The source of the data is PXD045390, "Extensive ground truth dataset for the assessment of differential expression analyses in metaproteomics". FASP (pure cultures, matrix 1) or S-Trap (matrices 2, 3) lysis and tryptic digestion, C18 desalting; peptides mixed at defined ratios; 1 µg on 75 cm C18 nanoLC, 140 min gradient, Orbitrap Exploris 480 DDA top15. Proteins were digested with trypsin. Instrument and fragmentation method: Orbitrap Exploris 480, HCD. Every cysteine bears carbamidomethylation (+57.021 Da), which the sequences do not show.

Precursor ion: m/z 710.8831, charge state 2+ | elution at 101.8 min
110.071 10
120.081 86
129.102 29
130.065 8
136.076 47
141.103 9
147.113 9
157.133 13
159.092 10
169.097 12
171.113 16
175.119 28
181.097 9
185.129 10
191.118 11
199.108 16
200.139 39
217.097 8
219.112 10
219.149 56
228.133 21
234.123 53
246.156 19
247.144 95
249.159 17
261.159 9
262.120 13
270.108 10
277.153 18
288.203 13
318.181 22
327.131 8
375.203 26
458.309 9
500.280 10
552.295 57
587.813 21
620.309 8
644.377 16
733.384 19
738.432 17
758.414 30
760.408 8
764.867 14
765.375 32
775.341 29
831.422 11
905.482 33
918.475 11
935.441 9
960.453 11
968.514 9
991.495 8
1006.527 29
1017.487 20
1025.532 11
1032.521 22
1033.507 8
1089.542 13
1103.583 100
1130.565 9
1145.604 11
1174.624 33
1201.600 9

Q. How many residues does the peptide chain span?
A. Residues: 13.

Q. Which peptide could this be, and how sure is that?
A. VFAPTFNGEGILR, probability 99%

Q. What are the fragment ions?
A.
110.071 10 ?
120.081 86 imm. F
129.102 29 ?
130.065 8 ?
136.076 47 ?
141.103 9 internal AP-CO
147.113 9 ?
157.133 13 ?
159.092 10 ?
169.097 12 internal AP
171.113 16 internal GI
175.119 28 y1
181.097 9 internal PT-H2O
185.129 10 ?
191.118 11 internal FA-CO
199.108 16 internal PT
200.139 39 ?
217.097 8 ?
219.112 10 internal FA
219.149 56 a2
228.133 21 ?
234.123 53 ?
246.156 19 ?
247.144 95 b2
249.159 17 ?
261.159 9 ?
262.120 13 ?
270.108 10 ?
277.153 18 ?
288.203 13 y2
318.181 22 b3
327.131 8 ?
375.203 26 ?
458.309 9 y4
500.280 10 ?
552.295 57 y10^2+
587.813 21 y11^2+
620.309 8 ?
644.377 16 y6
733.384 19 ?
738.432 17 ?
758.414 30 y7
760.408 8 ?
764.867 14 ?
765.375 32 ?
775.341 29 ?
831.422 11 ?
905.482 33 y8
918.475 11 ?
935.441 9 ?
960.453 11 ?
968.514 9 ?
991.495 8 ?
1006.527 29 y9
1017.487 20 ?
1025.532 11 ?
1032.521 22 ?
1033.507 8 ?
1089.542 13 ?
1103.583 100 y10
1130.565 9 ?
1145.604 11 ?
1174.624 33 y11
1201.600 9 ?
Further peaks fit a co-eluting peptide: NFYDATFAALGGKPGEMDAR (3+), giving 246.156 (y2), 262.120 (b2), 775.341 (y7), 960.453 (y9), 1130.565 (y11), 1201.600 (y12)